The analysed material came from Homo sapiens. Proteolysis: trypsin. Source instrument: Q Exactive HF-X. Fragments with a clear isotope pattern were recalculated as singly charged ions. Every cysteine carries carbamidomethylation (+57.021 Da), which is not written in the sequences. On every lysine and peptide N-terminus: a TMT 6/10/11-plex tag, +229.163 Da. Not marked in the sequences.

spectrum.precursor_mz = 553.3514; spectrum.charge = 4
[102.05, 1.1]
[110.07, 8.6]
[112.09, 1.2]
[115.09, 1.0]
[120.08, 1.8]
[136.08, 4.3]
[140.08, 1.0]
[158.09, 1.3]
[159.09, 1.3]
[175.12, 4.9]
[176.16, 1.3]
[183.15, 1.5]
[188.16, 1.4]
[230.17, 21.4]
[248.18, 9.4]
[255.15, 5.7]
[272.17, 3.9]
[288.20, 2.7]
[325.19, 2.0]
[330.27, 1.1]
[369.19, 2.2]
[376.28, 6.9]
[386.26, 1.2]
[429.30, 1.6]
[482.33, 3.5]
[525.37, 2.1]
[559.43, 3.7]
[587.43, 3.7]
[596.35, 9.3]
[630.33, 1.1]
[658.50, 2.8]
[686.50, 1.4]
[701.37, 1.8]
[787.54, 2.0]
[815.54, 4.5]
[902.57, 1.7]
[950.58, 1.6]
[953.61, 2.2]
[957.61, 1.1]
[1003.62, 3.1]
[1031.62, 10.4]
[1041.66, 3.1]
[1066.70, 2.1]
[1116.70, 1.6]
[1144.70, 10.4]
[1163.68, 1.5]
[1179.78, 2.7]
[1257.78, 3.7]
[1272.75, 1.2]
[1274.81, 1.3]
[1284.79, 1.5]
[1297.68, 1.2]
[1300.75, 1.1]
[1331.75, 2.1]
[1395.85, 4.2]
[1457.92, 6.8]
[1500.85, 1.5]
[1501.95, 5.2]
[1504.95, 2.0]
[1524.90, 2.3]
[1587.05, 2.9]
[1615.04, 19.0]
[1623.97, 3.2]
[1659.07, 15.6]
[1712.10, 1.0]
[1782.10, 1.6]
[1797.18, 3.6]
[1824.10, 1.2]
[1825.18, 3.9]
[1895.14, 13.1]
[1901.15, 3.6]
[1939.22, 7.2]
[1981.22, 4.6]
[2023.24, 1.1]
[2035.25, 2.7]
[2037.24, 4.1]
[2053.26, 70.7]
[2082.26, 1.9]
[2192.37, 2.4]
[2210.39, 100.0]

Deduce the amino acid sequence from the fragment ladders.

Precursor m/z = 553.3514, charge = 4+, neutral mass = 2209.376 Da.

Series: y; read from: C-terminus; start: water plus a proton (19.018):
y1 175.12: +156.10 = R
y2 272.17: +97.05 = P
y? 596.35: +324.18 = an unresolved gap
y? 953.61: +357.26 = K(+229.16)
y? 1066.70: +113.09 = L/I
y? 1179.78: +113.08 = L/I
y? 1395.85: +216.07 = maybe D + T, or E + S; order not shown
y? 1524.90: +129.05 = E
y? 1623.97: +99.07 = V
From the last y ion up to MH+: 586.41 = K(+229.16) with the terminal +229.16

The b ladder begins at 1.007 (a proton) and is read from the N-terminus:
b1 587.43: +586.42 = K(+229.16) with the terminal +229.16
b2 686.50: +99.07 = V
b3 815.54: +129.04 = E
b4 902.57: +87.03 = S
b5 1031.62: +129.05 = E
b6 1144.70: +113.08 = L/I
b7 1257.78: +113.08 = L/I
b8 1615.04: +357.26 = K(+229.16)
b9 1712.10: +97.06 = P
b10 1825.18: +113.08 = L/I
b11 1939.22: +114.04 = N
Gap from the last b ion to MH+ - H2O: 253.15 = maybe P + R; order not shown

The assignment is KVESELIKPINPR, and calculation gives its mass as 2209.377 Da. Telling L from I takes more than these masses.

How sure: 0.99
Peak identities: 102.05 E immonium, 112.09 R-NH3 immonium, 158.09 y1-NH3, 175.12 y1, 230.17 cleaved tag, 255.15 y2-NH3, 272.17 y2, 325.19 int. PIN, 369.19 y3-NH3, 559.43 a1, 587.43 b1, 596.35 y5, 658.50 a2, 686.50 b2, 787.54 a3, 815.54 b3, 902.57 b4, 953.61 y6, 1003.62 a5, 1031.62 b5, 1066.70 y7, 1116.70 a6, 1144.70 b6, 1179.78 y8, 1257.78 b7, 1395.85 y10, 1524.90 y11, 1587.05 a8, 1615.04 b8, 1623.97 y12, 1712.10 b9, 1797.18 a10, 1825.18 b10, 1939.22 b11, 2210.39 p